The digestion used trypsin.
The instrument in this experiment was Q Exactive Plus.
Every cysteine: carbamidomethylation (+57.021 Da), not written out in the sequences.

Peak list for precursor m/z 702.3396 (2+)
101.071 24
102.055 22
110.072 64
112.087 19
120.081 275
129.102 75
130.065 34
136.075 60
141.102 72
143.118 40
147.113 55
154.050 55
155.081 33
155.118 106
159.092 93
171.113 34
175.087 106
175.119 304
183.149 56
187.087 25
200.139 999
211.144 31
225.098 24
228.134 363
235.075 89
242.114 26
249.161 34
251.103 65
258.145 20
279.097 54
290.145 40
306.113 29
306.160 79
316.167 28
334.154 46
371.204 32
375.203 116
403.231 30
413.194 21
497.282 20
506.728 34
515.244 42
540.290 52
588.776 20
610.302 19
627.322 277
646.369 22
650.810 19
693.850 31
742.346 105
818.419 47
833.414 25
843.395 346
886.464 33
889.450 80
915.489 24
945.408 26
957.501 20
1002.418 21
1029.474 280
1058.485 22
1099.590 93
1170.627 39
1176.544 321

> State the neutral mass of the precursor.
It comes to 1402.665 Da, via (m/z − 1.00728) × 2.

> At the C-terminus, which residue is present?
That is arginine (R).

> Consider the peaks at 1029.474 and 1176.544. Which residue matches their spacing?
A difference of 147.070 is observed; it matches phenylalanine (F), residue mass 147.068.

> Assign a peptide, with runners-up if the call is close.
NIFWTDSHLDR
Est. probability: 99%

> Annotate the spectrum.
175.119: y1, 290.145: y2, 403.231: y3, 540.290: y4, 627.322: y5, 742.346: y6, 843.395: y7, 1029.474: y8, 515.244: y8++, 1176.544: y9, 588.776: y9++, 228.134: b2, 375.203: b3, 413.194: y7-H2O++, 506.728: y8-NH3++, 200.139: a2, 225.098: internal-SH, 306.160: internal-FW-CO, 334.154: internal-FW, 110.072: imm. H, 112.087: imm. R-NH3, 120.081: imm. F, 159.092: imm. W

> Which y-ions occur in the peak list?
y1, y2, y3, y4, y5, y6, y7, y8 and y9.

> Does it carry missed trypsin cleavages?
The peptide contains none.

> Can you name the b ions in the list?
b2 and b3.